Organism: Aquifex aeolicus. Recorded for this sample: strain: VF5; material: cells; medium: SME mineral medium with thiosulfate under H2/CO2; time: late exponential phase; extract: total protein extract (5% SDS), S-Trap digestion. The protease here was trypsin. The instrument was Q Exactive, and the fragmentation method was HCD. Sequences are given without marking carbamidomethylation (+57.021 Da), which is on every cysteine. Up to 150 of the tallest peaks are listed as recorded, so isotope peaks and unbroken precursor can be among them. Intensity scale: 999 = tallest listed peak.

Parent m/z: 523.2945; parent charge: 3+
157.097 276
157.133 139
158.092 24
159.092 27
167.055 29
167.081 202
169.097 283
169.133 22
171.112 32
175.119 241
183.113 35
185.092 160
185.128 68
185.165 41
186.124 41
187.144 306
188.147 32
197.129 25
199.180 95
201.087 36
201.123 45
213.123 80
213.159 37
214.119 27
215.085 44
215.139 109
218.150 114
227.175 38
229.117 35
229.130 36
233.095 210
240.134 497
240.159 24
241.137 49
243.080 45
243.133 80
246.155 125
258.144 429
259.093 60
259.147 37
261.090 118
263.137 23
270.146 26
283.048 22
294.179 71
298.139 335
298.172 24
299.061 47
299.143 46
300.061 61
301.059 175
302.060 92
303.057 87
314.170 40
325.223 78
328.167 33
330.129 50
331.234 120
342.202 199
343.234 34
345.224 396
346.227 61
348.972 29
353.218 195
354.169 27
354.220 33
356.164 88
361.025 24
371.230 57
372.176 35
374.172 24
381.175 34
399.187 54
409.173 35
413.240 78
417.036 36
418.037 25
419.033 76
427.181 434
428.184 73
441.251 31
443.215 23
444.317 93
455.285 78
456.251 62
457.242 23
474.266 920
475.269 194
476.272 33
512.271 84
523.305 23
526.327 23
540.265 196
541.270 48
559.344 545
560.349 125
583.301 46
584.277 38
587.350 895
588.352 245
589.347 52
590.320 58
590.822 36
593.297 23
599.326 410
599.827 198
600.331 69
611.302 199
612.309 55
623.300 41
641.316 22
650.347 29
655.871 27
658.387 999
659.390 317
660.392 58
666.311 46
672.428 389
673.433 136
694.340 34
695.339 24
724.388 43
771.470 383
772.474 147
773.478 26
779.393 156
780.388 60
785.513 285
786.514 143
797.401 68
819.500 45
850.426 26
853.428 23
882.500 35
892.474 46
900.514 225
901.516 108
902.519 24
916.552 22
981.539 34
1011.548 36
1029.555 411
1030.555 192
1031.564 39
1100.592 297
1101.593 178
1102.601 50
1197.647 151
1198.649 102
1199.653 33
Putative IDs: {"GVTIPAEELAIEVAR": 0.99}
Molecular formula: C69H118N18O23
Explained intensity: 72%
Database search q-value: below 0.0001
Protein: Probable S-adenosylmethionine synthase (mat, O67275)
Order taken from the database: G1-V2
Peak annotations:
157.097 b2
157.133 int(LA-28)
158.092 y1-17
169.097 int(PA)
171.112 int(VA)
175.119 y1
183.113 int(VT-18)
185.128 int(LA)
187.144 int(TI-28)
188.147 int(TI-28) iso1
197.129 int(TI-18)
201.087 int(AE)
201.123 int(VT)
215.139 int(TI)
229.117 int(EV)
229.130 y2-17
240.134 b3-18
241.137 b3-18 iso1
243.133 int(EL)
246.155 y2
258.144 b3
259.093 int(EE)
259.147 b3 iso1
294.179 y5^2+
298.139 int(PAE)
299.143 int(PAE) iso1
314.170 int(ELA)
330.129 int(AEE)
342.202 int(IEV)
343.234 a4
345.224 y3
346.227 y3 iso1
353.218 b4-18
354.220 b4-18 iso1
371.230 b4
372.176 int(EEL)
413.240 int(AIEV)
427.181 int(PAEE)
428.184 int(PAEE) iso1
443.215 int(AEEL)
456.251 y4-18
457.242 y4-17
474.266 y4
475.269 y4 iso1
476.272 y4 iso2
540.265 int(PAEEL)
541.270 int(PAEEL) iso1
587.350 y5
588.352 y5 iso1
590.320 y11-18^2+
590.822 y11-18^2+ iso1
599.326 y11^2+
599.827 y11^2+ iso1
600.331 y11^2+ iso2
611.302 int(PAEELA)
612.309 int(PAEELA) iso1
650.347 b7-18
655.871 y12^2+
658.387 y6
659.390 y6 iso1
660.392 y6 iso2
771.470 y7
772.474 y7 iso1
773.478 y7 iso2
779.393 b8-18
797.401 b8
882.500 y8-18
892.474 b9-18
900.514 y8
901.516 y8 iso1
902.519 y8 iso2
1011.548 y9-18
1029.555 y9
1030.555 y9 iso1
1031.564 y9 iso2
1100.592 y10
1101.593 y10 iso1
1102.601 y10 iso2
1197.647 y11
1198.649 y11 iso1
1199.653 y11 iso2
Probably mixed in: EMLIDILAK, 2+, precursor 523.30. Ions: y2 218.150, b2 261.090, y3 331.234, b3 374.172, y4 444.317, y5 559.344, y6 672.428, y7 785.513, y8 916.552